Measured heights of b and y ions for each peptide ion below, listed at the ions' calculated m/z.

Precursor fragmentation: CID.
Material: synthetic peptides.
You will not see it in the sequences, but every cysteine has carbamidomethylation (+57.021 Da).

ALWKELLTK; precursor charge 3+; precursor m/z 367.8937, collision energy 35
185.128 100 b2
248.160 20 y2
314.676 10 b5^2
361.245 30 y3
459.276 999 y7^2
515.818 40 y8^2

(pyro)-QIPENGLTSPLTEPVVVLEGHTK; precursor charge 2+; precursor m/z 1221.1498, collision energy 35
442.241 60 y4
565.262 20 b5
571.283 50 y5
604.338 30 y11^2
622.283 370 b6
654.862 30 y12^2
684.367 170 y6
735.367 130 b7
759.930 40 y14^2
783.436 190 y7
803.446 50 y15^2
836.415 80 b8
853.970 30 y16^2
882.504 120 y8
910.512 30 y17^2
923.447 30 b9
939.023 70 y18^2
981.573 20 y9
996.044 60 y19^2
1020.500 10 b10
1060.565 70 y20^2
1078.625 769 y10
1097.573 30 b21^2
1109.092 959 y21^2
1133.584 20 b11
1148.097 10 b22^2
1165.634 10 y22^2
1207.668 170 y11
1308.716 250 y12
1421.800 50 y13
1460.727 20 b14
1518.853 999 y14
1605.885 420 y15
1658.864 30 b16
1706.932 300 y16
1820.016 20 y17
1877.038 20 y18

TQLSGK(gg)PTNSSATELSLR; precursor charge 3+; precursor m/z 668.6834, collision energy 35
230.114 200 b2
288.203 20 y2
343.198 120 b3
359.708 10 y6^2
375.235 80 y3
395.227 10 y7^2
430.230 50 b4
482.259 10 y9^2
487.251 10 b5
488.319 130 y4
521.270 40 b9^2
539.280 10 y10^2
564.786 30 b10^2
589.804 10 y11^2
608.302 50 b11^2
617.362 110 y5
638.331 280 y12^2
643.820 50 b12^2
694.344 20 b13^2
718.409 240 y6
729.389 180 b6
758.866 30 b14^2
759.400 80 y13^2
787.910 210 y14^2
789.446 160 y7
815.408 40 b15^2
831.426 829 y15^2
858.924 30 b16^2
876.479 90 y8
887.968 999 y16^2
915.466 10 b17^2
927.489 30 b8
951.998 30 y17^2
963.511 60 y9
1077.553 20 y10
1275.654 70 y12

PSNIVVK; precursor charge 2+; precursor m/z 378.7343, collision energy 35
147.113 260 y1
185.092 150 b2
229.670 20 y4^2
246.181 240 y2
299.135 110 b3
345.250 140 y3
412.219 260 b4
458.334 100 y4
511.287 340 b5
572.377 569 y5
610.356 180 b6
659.409 999 y6

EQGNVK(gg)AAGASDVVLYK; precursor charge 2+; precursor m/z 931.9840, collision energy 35
310.176 100 y2
423.260 190 y3
429.173 20 b4
447.750 20 y8^2
485.241 20 b9^2
511.779 20 y10^2
522.329 140 y4
528.241 70 b5
547.298 10 y11^2
621.397 170 y5
668.367 110 y12^2
671.323 40 b13^2
717.901 100 y13^2
720.857 20 b14^2
736.424 110 y6
770.379 150 b6
774.923 60 y14^2
777.400 30 b15^2
803.433 310 y15^2
823.456 340 y7
841.416 140 b7
858.931 140 b16^2
867.463 110 y16^2
894.493 270 y8
912.453 150 b8
951.515 739 y9
969.475 40 b9
1022.552 679 y10
1040.512 70 b10
1093.589 999 y11
1127.544 20 b11
1242.571 50 b12
1335.727 659 y12
1341.639 50 b13
1434.795 80 y13
1440.708 70 b14
1548.838 20 y14
1553.792 90 b15
1605.859 20 y15
1716.855 30 b16

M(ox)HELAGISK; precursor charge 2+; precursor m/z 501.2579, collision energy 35
147.113 38 y1
234.145 371 y2
285.102 410 b2
328.147 13 b6^2
347.229 51 y3
359.211 26 y7^2
384.689 13 b7^2
404.250 205 y4
414.144 333 b3
427.740 243 y8^2
475.287 384 y5
527.228 154 b4
588.372 512 y6
598.265 192 b5
655.287 115 b6
717.414 999 y7
768.371 487 b7
854.473 115 y8
855.403 192 b8

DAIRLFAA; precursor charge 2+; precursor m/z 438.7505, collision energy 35
161.092 210 y2
187.071 100 b2
289.176 10 y5^2
300.155 70 b3
308.160 90 y3
345.719 30 y6^2
358.708 40 b6^2
381.237 20 y7^2
394.227 999 b7^2
421.245 130 y4
456.257 80 b4
569.341 130 b5
577.346 230 y5
690.430 220 y6
716.409 579 b6
787.446 330 b7